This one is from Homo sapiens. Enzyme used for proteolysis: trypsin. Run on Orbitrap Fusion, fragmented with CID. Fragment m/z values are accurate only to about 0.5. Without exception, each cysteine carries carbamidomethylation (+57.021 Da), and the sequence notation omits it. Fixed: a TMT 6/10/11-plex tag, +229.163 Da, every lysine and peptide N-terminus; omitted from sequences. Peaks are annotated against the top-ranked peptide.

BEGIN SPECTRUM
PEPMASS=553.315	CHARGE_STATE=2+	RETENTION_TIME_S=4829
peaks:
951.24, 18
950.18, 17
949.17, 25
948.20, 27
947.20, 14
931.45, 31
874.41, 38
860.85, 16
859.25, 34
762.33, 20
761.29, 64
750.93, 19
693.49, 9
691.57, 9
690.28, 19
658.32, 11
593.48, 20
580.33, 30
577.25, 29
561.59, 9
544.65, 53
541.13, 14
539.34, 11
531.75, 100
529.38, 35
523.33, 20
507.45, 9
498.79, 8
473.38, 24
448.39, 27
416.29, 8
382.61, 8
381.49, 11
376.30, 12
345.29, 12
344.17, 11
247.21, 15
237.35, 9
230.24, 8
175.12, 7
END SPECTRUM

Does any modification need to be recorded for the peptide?
Yes; oxidation on M2.

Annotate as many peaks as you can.
* 175.12 = y1+
* 345.29 = y3+
* 416.29 = y4+
* 529.38 = y5+
* 658.32 = y6+
* 448.39 = b2+
* 577.25 = b3+
* 690.28 = b4+
* 761.29 = b5+
* 931.45 = b7+
* 544.65 = precursor-H2O++
* 762.33 = b5+ iso1

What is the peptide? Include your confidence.
AM[+15.9949]ELAVAR (98%)

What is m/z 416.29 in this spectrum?
The peak at m/z 416.29 is y4+: the last 4 residues (AVAR), charge 1+.

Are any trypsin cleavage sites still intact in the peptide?
No.

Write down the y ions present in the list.
y1, y3, y4, y5 and y6.

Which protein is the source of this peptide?
Coiled-coil domain-containing protein 40 (CCDC40, Q4G0X9), residues 960 to 967.